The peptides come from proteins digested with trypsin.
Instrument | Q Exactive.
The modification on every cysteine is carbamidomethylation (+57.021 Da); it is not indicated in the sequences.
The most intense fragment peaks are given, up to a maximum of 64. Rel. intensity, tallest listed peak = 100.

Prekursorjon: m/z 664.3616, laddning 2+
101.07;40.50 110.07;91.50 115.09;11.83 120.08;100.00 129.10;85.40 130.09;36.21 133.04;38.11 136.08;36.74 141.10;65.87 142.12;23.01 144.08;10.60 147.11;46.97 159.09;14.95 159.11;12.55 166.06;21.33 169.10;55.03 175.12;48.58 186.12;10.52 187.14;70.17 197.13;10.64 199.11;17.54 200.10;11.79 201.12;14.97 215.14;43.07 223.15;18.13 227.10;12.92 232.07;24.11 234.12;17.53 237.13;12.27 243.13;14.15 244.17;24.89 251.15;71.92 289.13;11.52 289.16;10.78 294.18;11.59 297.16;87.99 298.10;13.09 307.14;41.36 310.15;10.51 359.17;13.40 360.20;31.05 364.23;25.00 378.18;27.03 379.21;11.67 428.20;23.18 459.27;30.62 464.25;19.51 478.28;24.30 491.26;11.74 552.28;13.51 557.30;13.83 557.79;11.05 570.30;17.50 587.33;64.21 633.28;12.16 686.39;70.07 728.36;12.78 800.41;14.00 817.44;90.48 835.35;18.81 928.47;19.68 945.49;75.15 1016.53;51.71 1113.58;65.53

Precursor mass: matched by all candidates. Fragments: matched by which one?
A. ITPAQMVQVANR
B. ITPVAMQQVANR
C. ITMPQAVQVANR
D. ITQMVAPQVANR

A, i.e. ITPAQMVQVANR. Ion matches (b and y): 12 for A, 9 for B, 9 for C and 8 for D.

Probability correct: 99%
Labelled peaks:
| m/z | ion |
|---|---|
| 101.07 | imm Q |
| 175.12 | y1 |
| 187.14 | a2 |
| 197.13 | b2-H2O |
| 215.14 | b2 |
| 289.16 | y2 |
| 294.18 | b3-H2O |
| 297.16 | internal PAQ |
| 359.17 | internal QMV |
| 360.20 | y3 |
| 428.20 | internal PAQM |
| 459.27 | y4 |
| 557.30 | y10 2+ |
| 570.30 | y5-NH3 |
| 587.33 | y5 |
| 686.39 | y6 |
| 800.41 | y7-NH3 |
| 817.44 | y7 |
| 928.47 | y8-NH3 |
| 945.49 | y8 |
| 1016.53 | y9 |
| 1113.58 | y10 |